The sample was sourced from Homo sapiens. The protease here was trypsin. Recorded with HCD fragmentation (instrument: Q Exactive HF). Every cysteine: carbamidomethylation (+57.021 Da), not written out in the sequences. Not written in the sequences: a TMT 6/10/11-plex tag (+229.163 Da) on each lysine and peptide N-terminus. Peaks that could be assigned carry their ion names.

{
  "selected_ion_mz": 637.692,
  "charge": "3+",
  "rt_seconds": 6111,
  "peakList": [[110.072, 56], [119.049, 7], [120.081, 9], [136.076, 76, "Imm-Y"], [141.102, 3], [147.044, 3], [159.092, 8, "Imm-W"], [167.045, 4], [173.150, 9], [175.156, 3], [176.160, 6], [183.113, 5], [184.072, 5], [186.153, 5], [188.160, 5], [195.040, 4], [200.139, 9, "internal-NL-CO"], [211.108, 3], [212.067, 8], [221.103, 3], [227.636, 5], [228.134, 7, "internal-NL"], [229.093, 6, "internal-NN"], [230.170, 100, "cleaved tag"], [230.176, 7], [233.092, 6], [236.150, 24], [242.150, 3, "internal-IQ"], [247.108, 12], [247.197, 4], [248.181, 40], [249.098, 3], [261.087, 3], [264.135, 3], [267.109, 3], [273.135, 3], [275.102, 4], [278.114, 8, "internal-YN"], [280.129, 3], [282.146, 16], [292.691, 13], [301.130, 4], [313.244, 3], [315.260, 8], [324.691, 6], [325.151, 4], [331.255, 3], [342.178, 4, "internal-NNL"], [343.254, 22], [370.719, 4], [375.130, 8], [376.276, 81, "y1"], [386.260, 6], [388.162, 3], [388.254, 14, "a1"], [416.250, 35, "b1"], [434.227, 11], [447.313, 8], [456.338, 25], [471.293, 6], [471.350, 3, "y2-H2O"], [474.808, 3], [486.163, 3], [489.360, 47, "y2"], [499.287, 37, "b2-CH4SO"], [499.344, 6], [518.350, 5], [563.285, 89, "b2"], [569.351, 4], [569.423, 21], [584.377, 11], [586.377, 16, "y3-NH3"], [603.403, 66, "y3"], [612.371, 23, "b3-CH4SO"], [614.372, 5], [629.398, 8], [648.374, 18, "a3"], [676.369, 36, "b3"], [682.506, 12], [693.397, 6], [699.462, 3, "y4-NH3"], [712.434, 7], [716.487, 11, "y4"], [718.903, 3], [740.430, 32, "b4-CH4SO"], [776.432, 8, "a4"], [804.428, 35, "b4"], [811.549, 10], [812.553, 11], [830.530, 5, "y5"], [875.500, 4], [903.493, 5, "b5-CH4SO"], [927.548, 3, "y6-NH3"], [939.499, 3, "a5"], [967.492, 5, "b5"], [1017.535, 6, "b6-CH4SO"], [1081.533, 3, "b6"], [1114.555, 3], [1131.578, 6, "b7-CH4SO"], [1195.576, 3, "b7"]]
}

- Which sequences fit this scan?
  WM(ox)IQYNNLNLK (99%)